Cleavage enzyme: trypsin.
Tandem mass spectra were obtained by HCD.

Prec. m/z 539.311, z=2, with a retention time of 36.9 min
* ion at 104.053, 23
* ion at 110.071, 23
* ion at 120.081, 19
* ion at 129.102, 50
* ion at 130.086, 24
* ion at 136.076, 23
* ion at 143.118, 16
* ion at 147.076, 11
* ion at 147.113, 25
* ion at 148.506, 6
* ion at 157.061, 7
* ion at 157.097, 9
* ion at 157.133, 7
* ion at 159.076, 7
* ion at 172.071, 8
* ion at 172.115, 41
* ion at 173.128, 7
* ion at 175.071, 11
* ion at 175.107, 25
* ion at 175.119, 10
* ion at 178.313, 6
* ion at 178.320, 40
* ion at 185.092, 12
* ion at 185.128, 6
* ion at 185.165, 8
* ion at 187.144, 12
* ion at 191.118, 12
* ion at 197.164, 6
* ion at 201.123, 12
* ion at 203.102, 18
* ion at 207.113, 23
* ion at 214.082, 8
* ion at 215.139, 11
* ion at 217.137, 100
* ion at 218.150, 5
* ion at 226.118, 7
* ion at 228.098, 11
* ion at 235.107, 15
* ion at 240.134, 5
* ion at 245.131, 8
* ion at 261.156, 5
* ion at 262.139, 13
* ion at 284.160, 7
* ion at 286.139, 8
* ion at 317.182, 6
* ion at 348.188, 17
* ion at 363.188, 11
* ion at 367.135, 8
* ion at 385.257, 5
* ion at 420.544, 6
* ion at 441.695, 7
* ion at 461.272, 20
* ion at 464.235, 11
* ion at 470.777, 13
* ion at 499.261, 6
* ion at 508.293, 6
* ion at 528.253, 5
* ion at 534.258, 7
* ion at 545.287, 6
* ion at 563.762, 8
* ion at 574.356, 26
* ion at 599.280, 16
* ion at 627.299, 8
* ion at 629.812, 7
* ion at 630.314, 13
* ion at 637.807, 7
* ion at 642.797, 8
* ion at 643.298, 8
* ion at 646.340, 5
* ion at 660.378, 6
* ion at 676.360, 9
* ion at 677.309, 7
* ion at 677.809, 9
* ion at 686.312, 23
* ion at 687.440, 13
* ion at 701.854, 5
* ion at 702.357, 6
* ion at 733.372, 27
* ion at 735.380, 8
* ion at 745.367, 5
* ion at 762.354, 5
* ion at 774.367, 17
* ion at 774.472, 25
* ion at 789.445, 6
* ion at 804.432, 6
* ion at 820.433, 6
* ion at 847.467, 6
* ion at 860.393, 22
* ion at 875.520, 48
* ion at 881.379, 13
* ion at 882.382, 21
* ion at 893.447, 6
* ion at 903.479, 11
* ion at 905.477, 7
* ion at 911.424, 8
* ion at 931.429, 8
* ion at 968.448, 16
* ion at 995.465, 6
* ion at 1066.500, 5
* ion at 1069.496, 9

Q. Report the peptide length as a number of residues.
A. Its length is 10 residues.

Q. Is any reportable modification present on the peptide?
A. None.

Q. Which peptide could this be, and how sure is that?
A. TTTSIILSNK
Certainty: secure, 99%
Other possibilities: nothing close

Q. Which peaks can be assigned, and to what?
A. 129.102 is y1-H2O; 130.086 is y1-NH3; 147.113 is y1; 175.107 is a2; 185.092 is b2-H2O; 203.102 is b2; 261.156 is y2; 286.139 is b3-H2O; 348.188 is y3; 461.272 is y4; 574.356 is y5; 687.440 is y6; 774.472 is y7; 875.520 is y8

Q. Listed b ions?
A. b2.